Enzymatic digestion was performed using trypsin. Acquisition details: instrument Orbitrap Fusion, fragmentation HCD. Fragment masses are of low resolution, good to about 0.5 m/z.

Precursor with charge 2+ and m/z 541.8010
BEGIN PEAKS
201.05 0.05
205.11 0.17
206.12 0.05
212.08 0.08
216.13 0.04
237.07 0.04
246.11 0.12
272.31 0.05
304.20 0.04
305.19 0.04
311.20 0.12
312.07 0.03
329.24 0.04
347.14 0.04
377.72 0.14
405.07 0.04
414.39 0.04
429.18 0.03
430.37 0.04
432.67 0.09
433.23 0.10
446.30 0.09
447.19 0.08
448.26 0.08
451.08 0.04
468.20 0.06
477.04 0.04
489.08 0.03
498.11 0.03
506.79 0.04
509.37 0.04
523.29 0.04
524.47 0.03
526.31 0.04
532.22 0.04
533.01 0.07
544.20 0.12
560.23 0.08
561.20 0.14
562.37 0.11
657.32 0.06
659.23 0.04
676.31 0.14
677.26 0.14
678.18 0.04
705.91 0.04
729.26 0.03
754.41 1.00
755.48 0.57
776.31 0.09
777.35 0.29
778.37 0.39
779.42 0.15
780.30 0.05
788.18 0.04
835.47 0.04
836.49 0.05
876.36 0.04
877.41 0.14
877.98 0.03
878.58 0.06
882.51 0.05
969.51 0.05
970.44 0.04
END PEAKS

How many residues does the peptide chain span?
Residues: 10.

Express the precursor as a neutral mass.
The m/z less the proton mass (1.00728), all multiplied by 2, is 1081.587 Da.

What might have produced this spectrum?
LSQPNPVTAR (confidence 99%)

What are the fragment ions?
201.05: b2, 246.11: y2, 311.20: b3-H2O, 347.14: y3, 377.72: y7²⁺, 429.18: y4-NH3, 446.30: y4, 523.29: b5-NH3, 526.31: y5-NH3, 657.32: y6, 754.41: y7, 755.48: y7+i, 882.51: y8, 969.51: y9

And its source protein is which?
Acyl-coenzyme A oxidase 2, peroxisomal (ACX2, O65201), residues 517 to 526 (shared; other genes: 1).

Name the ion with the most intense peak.
m/z 754.41, ion y7, the last 7 residues (PNPVTAR), charge 1+.

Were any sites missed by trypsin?
The peptide contains none.

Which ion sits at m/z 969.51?
Identity of m/z 969.51: y9 - the last 9 residues (SQPNPVTAR), charge 1+.